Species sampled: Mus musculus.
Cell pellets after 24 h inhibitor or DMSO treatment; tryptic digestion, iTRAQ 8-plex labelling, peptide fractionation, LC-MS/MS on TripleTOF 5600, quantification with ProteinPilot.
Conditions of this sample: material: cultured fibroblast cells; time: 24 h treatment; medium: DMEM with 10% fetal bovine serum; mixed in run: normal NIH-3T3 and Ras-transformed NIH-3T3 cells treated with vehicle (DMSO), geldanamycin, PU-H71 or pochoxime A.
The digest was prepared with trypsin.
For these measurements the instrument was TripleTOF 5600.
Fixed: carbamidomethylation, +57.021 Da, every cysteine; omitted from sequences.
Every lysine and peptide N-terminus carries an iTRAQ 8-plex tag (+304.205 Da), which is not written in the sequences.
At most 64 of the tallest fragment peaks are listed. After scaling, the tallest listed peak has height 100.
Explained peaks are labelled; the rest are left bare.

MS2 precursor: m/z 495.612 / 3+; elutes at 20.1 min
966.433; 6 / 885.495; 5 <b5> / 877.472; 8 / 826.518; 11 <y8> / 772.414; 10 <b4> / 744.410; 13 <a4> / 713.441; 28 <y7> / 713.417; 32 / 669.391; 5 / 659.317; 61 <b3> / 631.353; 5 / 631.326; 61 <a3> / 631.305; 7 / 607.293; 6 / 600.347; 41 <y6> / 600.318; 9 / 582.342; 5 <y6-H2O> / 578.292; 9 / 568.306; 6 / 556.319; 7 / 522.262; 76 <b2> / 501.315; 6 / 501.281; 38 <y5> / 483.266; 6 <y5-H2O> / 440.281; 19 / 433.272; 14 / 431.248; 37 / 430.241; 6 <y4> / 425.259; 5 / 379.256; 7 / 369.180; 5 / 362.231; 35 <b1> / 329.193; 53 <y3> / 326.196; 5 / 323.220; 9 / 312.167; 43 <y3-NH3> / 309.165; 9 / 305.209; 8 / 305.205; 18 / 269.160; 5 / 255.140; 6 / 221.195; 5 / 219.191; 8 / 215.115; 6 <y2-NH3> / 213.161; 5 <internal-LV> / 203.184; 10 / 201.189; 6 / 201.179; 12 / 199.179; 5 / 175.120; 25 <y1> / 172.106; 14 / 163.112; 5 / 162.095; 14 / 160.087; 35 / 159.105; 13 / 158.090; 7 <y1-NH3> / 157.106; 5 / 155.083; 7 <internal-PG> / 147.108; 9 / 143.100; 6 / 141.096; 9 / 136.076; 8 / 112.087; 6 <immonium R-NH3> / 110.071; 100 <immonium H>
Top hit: GCHLLVATPGR [secure]
Modifications: only the fixed ones; Molecular formula: C57[13C]7H109N20[15N]O17S; Explained intensity: 61%; Measured neutral mass: 1483.814 Da; Order not fixed by the main ion series: P9-G10